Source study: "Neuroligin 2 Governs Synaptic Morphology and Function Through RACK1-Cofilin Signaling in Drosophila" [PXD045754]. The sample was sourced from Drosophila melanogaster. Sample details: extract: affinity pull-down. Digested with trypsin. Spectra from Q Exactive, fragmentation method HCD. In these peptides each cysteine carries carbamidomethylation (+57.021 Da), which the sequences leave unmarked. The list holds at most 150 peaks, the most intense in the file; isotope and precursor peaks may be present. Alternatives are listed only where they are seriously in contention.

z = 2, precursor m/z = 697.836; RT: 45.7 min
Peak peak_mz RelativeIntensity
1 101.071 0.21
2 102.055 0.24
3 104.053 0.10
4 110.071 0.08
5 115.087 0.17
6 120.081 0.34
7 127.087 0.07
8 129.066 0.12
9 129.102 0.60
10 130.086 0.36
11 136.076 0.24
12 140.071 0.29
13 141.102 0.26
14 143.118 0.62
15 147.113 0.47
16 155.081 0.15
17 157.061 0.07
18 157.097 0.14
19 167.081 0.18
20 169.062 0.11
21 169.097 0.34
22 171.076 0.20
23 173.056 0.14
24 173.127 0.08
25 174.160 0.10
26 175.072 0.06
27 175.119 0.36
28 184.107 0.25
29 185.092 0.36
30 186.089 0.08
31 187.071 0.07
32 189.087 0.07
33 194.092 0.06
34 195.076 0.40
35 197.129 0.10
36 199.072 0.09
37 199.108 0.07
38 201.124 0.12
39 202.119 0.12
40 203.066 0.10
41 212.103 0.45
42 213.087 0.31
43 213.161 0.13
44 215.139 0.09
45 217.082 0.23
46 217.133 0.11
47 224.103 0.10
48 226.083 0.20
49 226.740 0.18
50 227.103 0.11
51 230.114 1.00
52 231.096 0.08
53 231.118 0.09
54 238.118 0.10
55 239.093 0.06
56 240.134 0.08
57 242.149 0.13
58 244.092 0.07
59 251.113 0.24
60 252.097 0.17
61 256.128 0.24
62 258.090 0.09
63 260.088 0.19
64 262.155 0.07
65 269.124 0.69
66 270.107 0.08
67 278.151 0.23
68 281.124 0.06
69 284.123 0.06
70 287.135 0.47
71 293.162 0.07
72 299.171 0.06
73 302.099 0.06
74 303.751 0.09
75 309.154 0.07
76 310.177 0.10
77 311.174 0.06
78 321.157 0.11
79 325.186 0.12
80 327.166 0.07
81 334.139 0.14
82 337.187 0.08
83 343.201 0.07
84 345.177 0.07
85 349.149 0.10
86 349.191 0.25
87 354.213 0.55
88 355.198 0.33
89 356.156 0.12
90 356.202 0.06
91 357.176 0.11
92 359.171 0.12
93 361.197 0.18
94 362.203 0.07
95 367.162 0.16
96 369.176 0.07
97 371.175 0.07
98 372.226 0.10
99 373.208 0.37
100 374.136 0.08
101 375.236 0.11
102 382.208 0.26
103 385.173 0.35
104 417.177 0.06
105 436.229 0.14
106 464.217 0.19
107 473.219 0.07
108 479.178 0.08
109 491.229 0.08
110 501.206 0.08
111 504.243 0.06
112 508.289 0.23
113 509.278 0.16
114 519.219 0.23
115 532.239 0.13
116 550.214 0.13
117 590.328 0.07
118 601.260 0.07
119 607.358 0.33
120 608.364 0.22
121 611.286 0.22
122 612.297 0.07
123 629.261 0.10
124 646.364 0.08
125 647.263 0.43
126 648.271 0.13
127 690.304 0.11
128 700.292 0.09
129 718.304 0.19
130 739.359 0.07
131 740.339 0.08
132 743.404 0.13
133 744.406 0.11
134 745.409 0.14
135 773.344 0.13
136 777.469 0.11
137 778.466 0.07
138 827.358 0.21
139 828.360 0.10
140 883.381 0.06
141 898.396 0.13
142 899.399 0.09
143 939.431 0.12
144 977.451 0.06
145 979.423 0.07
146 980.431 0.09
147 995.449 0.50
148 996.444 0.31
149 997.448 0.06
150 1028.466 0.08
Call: QTGIPASEFDAMK - 0.99
Calculated monoisotopic mass: 1393.6548 Da
Intensity explained: 39%
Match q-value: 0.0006
Neutral mass: 1393.657 Da
Residues the ladder does not order: Q1-T2, S7-E8
What each peak is:
mz,ion
101.07,a1
102.06,immonium E
104.05,immonium M
120.08,immonium F
129.10,y1-H2O
130.09,y1-NH3
147.11,y1
202.12,a2
212.10,b2-H2O
213.09,b2-NH3
230.11,b2
231.12,b2 isotope
238.12,int. PAS-H2O
256.13,int. PAS
269.12,b3-H2O
270.11,b3-NH3
278.15,y2
287.14,b3
334.14,int. FDA
349.19,y3
382.21,b4-H2O
385.17,int. PASE
464.22,y4
479.18,int. SEFD
532.24,int. PASEF
611.29,y5
647.26,int. PASEFD
648.27,int. PASEFD isotope
827.36,y7
828.36,y7 isotope
898.40,y8
899.40,y8 isotope
995.45,y9
996.44,y9 isotope
997.45,y9 2nd isotope
1028.47,b10-H2O